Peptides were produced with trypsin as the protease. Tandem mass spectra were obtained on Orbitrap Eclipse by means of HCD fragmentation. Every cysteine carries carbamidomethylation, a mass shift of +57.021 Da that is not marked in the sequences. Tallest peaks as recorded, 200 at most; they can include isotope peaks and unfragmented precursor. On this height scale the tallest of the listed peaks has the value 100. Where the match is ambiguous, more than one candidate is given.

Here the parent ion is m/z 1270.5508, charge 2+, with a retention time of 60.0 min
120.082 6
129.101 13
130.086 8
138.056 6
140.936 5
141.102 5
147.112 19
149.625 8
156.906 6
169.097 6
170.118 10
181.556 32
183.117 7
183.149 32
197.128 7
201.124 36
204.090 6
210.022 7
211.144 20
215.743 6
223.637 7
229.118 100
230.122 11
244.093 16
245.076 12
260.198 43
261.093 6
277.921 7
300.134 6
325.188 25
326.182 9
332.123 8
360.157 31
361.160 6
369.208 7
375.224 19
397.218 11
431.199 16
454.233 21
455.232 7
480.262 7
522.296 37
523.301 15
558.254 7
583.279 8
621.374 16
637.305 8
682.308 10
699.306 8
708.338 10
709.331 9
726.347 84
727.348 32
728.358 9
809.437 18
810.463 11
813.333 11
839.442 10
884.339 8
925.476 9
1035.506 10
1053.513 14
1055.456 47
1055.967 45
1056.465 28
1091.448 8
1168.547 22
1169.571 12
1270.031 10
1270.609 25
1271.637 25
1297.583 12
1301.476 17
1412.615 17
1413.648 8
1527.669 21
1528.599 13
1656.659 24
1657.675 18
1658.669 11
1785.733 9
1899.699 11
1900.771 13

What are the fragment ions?
- 147.112: y(1) +K
- 260.198: y(2) +I
- 375.224: y(3) +D
- 522.296: y(4) +F
- 621.374: y(5) +V
- 809.437: y(7) +ST
- 1053.513: y(9) +ED
- 1168.547: y(10) +D
- 1297.583: y(11) +E
- 1412.615: y(12) +D
- 1656.659: y(14) +ED
- 1785.733: y(15) +E
- 1055.456: y(18)^2+ +PLN
- 229.118: b(2) +VE
- 360.157: b(3) +M
- 431.199: b(4) +A
- 130.086: y(1)-NH3
- 1035.506: y(9)-H2O
- 201.124: a(2)
- 141.102: int(AP-CO)
- 169.097: int(AP)
- 183.149: int(PL-CO)
- 211.144: int(PL)
- 244.093: int(NE)
- 245.076: int(ED)
- 261.093: int(EM)
- 325.188: int(PLN)
- 454.233: int(PLNE)
- 120.082: imm F
- 230.122: b(2) iso1
- 361.160: b(3) iso1
- 523.301: y(4) iso1
- 1055.967: y(18)^2+ iso1
- 1056.465: y(18)^2+ iso2
- 1657.675: y(14) iso1
- 1658.669: y(14) iso2

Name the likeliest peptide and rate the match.
* VEMAPLNEEDDEDEDSTVFDIK	99%